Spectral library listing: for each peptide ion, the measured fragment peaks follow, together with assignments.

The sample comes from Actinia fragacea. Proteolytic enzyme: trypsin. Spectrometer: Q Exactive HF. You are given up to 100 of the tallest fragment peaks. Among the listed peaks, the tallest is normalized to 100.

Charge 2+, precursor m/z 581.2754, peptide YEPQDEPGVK
101.071|4.5% imm(Q)
102.055|5.2% imm(E)
110.071|5.0%
115.086|4.8%
129.102|85.2% y1-H2O
130.086|8.7% y1-NH3
130.100|3.0%
133.043|2.6%
136.075|71.7% imm(Y)
147.112|21.2% y1
155.081|2.6%
157.097|2.3%
169.096|2.7%
173.092|2.9%
175.118|5.3%
181.096|3.3%
183.148|3.0%
184.107|5.2%
185.164|3.5%
198.123|9.4%
201.122|2.7%
202.085|5.5%
204.134|3.0%
209.091|18.1%
210.874|10.0%
226.117|62.1%
227.102|5.2%
227.138|2.3%
228.133|6.1%
238.153|3.5%
244.128|45.3%
246.180|4.1% y2
247.107|4.0%
254.149|3.5% int. PGV
256.164|12.6%
261.154|9.0%
265.117|58.6% a2
272.123|6.4%
276.774|2.2%
292.128|10.0%
293.112|26.2% b2
294.179|3.9%
303.774|2.5%
306.143|2.3%
310.138|3.7%
312.154|2.8%
315.201|7.4%
325.185|18.8%
326.169|3.8%
330.164|4.4%
336.162|2.2%
341.143|11.5% int. PQD
343.159|2.9%
343.196|35.1%
358.170|4.7%
369.247|4.4%
375.196|11.7%
380.191|2.6%
395.227|3.6%
400.253|47.2% y4
426.706|14.4% y8-NH3^2+
428.284|3.5%
435.219|100.0% y8^2+
442.191|5.8%
450.740|8.3%
456.279|6.4%
457.281|6.7%
470.186|13.1% int. EPQD
470.218|2.8%
471.255|3.2%
488.279|8.3%
511.284|5.1% y5-H2O
522.334|2.2%
523.303|6.8%
529.296|11.2% y5
572.307|2.4%
600.300|2.9%
617.320|3.4%
618.325|6.1%
624.257|3.9% int. PQDEPG
644.321|25.8% y6
684.383|2.5%
687.337|3.5%
695.331|4.1%
704.352|25.7%
705.357|36.2%
723.322|7.4%
754.367|5.5% y7-H2O
755.353|11.5% y7-NH3
772.379|19.9% y7
800.418|2.8%
801.415|5.2%
817.438|23.7%
818.439|58.3%
869.432|62.6% y8
883.461|3.0%
900.477|5.8%
916.505|11.8%
917.506|37.5%
980.465|2.5% y9-H2O
Match confidence: firm